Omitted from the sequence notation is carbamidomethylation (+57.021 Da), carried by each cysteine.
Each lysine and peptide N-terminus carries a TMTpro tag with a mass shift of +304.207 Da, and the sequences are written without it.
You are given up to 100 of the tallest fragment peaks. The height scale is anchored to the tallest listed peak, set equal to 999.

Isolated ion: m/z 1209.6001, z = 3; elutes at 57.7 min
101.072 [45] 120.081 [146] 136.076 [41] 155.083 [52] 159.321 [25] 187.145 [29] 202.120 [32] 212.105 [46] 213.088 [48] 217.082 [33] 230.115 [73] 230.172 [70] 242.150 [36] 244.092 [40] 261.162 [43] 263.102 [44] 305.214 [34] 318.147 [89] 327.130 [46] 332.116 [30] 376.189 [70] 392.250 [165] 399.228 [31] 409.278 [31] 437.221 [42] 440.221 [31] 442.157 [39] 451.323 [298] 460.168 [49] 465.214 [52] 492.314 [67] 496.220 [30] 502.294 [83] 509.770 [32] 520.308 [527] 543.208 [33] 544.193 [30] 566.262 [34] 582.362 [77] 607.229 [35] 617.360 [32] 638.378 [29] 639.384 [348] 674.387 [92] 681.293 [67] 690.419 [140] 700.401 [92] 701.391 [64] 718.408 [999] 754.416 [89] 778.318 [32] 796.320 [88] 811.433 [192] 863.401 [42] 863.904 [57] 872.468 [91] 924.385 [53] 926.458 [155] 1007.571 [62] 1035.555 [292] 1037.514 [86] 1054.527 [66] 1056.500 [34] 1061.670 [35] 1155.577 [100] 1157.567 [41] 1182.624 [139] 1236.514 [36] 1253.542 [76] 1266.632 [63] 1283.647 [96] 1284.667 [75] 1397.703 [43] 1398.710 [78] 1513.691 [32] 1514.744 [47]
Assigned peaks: {"451.323": "y1", "582.362": "y2", "639.384": "y3", "754.416": "y4", "811.433": "y5", "926.458": "y6", "1054.527": "y7", "1155.577": "y8", "392.250": "b1", "520.308": "b2", "617.360": "b3", "718.408": "b4", "872.468": "b6", "1035.555": "b7", "1182.624": "b8", "1283.647": "b9", "1398.710": "b10", "1513.691": "b11", "502.294": "b2-18", "700.401": "b4-18", "701.391": "b4-17", "1266.632": "b9-17", "492.314": "a2", "690.419": "a4", "155.083": "internal PG", "202.120": "internal QT-28", "212.105": "internal QT-18", "217.082": "internal TD", "230.115": "internal QT", "242.150": "internal LQ", "244.092": "internal DQ", "261.162": "internal FL", "263.102": "internal DF", "318.147": "internal PGY", "376.189": "internal LDF", "460.168": "internal TDDQ", "465.214": "internal PGYF", "566.262": "internal PGYFT", "681.293": "internal PGYFTD", "101.072": "imm. Q", "120.081": "imm. F", "136.076": "imm. Y", "305.214": "tag ion"}
Putative peptide: SQPTPGYFTDDQTLDFLLQTQDGDGMK, probability 0.99
Molecular formula: C147[13C]14H246N34[15N]4O54S
Precursor error: +1.1 ppm
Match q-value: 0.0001
Protein match: Protein FAM234B (Fam234b, Q8BYI8)
Location: 431-457
Species: Mus musculus

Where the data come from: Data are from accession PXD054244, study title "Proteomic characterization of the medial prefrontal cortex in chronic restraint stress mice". Sample species: Mus musculus. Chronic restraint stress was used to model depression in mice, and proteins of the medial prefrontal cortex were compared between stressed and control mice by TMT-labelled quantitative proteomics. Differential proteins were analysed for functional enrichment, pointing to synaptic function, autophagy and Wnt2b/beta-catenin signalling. Recorded for this sample: material: medial prefrontal cortex. Digest: trypsin. Instrument for these spectra: Orbitrap Fusion Lumos.